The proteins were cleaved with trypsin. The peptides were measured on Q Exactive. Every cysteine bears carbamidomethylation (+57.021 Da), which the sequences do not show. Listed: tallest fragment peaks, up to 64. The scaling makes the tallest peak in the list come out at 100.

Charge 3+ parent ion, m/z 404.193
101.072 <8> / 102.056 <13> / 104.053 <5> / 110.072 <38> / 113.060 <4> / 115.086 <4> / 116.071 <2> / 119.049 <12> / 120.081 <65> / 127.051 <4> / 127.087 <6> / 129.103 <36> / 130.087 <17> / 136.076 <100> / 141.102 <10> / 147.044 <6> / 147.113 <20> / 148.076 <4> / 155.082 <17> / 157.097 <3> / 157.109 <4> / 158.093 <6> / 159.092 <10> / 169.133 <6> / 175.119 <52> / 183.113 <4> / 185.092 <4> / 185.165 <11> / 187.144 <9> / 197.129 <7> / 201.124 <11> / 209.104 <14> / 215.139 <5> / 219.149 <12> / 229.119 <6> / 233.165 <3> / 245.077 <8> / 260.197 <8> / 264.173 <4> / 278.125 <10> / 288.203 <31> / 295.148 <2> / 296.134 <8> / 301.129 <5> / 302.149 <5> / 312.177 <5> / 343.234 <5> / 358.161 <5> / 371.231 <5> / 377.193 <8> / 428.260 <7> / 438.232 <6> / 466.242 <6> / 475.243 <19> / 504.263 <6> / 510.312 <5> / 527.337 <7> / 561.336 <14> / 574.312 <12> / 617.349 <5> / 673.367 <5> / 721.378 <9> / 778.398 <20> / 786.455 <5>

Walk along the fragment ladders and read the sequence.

Converting the precursor at m/z 404.193 (3+) to neutral mass gives 1209.557 Da.

y-ion ladder, read starting at the C-terminus, from H2O plus a proton (19.018):
y1 175.119: +156.101 = R
y2 312.177: +137.058 = H
y3 475.243: +163.066 = Y
y4 574.312: +99.069 = V
y5 721.378: +147.066 = F
y6 778.398: +57.020 = G
Gap from the last y ion to MH+: 432.17 = an open gap

What the steps support is [gap 432.17]GFVYHR; they leave the rest open.

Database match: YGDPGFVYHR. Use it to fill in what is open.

- YGDP: calculated 432.164, observed 432.17
Total: 1209.557 Da calculated, 1209.557 Da from the precursor.

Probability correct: 99%
Peak labels:
- y1 +R, 175.119
- y2 +H, 312.177
- y3 +Y, 475.243
- y4 +V, 574.312
- y5 +F, 721.378
- y6 +G, 778.398
- y7++ +P, 438.232
- y1-H2O, 157.109
- y1-NH3, 158.093
- y2-NH3, 295.148
- int PG-CO, 127.087
- int PG, 155.082
- int YH, 301.129
- int PGF, 302.149
- H immonium, 110.072
- F immonium, 120.081
- Y immonium, 136.076